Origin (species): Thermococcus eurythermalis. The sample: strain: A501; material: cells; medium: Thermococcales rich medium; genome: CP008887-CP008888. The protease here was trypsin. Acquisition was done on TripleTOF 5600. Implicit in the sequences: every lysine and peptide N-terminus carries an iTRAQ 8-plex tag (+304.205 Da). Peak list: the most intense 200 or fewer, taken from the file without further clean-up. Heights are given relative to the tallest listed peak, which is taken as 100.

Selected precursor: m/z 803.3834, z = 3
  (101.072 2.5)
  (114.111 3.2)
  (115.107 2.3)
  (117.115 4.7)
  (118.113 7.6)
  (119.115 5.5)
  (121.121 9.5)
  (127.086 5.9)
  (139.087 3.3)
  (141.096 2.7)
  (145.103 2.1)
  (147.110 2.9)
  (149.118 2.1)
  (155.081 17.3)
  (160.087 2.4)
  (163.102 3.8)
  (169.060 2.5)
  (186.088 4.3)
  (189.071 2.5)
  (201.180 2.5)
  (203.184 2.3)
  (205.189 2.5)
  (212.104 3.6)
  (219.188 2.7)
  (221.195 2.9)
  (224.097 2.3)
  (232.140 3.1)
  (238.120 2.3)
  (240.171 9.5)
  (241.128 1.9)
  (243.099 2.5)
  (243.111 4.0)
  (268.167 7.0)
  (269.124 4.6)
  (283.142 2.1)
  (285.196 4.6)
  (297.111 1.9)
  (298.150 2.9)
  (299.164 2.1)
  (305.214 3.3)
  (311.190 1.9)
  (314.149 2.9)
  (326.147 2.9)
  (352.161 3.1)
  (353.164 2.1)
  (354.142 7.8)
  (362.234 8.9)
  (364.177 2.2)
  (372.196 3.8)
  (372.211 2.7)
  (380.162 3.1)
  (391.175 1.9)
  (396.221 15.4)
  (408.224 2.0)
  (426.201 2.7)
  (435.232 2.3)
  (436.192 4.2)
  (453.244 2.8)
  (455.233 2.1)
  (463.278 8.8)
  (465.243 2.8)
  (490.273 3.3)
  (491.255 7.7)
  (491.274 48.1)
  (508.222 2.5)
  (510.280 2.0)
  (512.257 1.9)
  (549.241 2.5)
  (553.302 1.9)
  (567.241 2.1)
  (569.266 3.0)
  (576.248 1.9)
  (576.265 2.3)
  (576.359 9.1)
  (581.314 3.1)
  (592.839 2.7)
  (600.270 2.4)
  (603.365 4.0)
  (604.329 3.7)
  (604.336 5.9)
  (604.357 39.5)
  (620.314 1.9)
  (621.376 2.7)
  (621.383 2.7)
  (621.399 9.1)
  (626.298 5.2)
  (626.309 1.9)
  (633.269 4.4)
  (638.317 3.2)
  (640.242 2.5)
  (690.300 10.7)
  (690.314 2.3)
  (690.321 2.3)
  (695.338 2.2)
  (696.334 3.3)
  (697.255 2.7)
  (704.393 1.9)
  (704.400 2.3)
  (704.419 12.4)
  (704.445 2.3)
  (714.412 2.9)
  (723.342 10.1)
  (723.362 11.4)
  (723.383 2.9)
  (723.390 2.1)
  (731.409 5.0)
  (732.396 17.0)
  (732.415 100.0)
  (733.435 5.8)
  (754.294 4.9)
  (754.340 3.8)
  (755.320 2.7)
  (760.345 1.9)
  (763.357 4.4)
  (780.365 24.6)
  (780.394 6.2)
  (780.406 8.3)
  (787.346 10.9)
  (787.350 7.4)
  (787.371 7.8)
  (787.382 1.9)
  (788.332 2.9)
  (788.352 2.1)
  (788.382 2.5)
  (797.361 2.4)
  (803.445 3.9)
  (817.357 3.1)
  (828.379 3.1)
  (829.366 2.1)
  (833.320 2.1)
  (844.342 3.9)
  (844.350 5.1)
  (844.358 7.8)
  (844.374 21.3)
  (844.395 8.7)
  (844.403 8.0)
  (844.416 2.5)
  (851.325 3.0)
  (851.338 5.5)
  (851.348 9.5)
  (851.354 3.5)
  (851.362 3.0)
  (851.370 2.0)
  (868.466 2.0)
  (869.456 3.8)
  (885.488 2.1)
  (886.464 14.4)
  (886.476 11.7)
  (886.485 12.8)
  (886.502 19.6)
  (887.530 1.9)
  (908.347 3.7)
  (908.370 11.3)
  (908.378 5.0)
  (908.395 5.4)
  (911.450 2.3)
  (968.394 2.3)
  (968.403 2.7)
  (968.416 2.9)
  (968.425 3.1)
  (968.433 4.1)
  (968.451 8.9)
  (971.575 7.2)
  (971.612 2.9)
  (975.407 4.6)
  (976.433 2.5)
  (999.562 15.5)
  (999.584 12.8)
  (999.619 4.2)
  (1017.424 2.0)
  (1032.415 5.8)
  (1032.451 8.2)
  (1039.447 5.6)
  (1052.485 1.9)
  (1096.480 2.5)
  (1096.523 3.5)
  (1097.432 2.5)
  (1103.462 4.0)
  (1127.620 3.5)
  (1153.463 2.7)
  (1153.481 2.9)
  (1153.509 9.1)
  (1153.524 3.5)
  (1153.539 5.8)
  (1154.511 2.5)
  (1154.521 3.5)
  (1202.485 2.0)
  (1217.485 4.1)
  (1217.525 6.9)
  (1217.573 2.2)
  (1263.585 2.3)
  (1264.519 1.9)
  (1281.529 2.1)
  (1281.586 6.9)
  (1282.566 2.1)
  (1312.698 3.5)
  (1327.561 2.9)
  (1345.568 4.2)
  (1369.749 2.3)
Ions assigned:
immonium Q: 101.072
reporter: 114.111
reporter: 115.107
reporter: 117.115
reporter: 118.113
reporter: 119.115
reporter: 121.121
GGA internal: 186.088
y2: 232.140
GPGG internal: 269.124
intact tag: 305.214
b1: 362.234
y4-CH4SO: 372.196
LQPG internal: 396.221
y4: 436.192
PGIQG internal: 453.244
a2: 463.278
b2: 491.274
a3: 576.359
b3: 604.357
y6: 640.242
y8-CH4SO: 690.300
a4: 704.419
b4-H2O: 714.412
b4: 732.415
y8: 754.294
y9-CH4SO: 787.346
y10-CH4SO: 844.374
y9: 851.348
b6-H2O: 868.466
b6-NH3: 869.456
b6: 886.502
y10: 908.370
a7: 971.575
y11-CH4SO: 975.407
b7: 999.584
y13-CH4SO: 1103.462
b8: 1127.620
y15: 1281.529
b11: 1312.698
y16-CH4SO: 1345.568
b12: 1369.749
Ranked matches: {"GELQPGIQGGAGMGPGGGM[+15.9949]GM[+15.9949]GR": "99%"}
Modifications: oxidation on M19 and oxidation on M21
Precursor neutral mass: 2407.128 Da
Residues the ladder does not order: P5-G6, G9-A11, G18-M19, G20-M21, G22-R23